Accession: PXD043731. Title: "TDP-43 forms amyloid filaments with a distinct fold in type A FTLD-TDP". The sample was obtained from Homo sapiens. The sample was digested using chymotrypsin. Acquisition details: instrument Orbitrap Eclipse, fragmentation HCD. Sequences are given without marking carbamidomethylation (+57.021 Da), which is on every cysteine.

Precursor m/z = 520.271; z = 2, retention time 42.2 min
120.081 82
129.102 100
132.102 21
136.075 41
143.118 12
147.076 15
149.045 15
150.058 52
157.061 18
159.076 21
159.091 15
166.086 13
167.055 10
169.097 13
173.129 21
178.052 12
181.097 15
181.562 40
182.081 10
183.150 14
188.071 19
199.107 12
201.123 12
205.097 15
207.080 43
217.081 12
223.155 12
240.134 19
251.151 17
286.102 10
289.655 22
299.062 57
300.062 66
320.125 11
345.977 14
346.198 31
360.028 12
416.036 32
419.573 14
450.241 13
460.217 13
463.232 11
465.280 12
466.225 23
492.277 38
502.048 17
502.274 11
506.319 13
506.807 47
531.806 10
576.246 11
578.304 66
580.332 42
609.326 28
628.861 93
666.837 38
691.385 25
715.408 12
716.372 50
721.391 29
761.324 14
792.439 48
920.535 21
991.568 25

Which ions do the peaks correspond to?
y1 +M = 150.06, y2 +G = 207.08, b2 +HI = 251.15, b4 +AQ = 450.24, b5 +Q = 578.30, b5^2 = 289.66, b6 +I = 691.39, b6^2 = 346.20, a2 = 223.16

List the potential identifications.
HIAQQIAAGM
Probability correct: 99%
Other candidates: none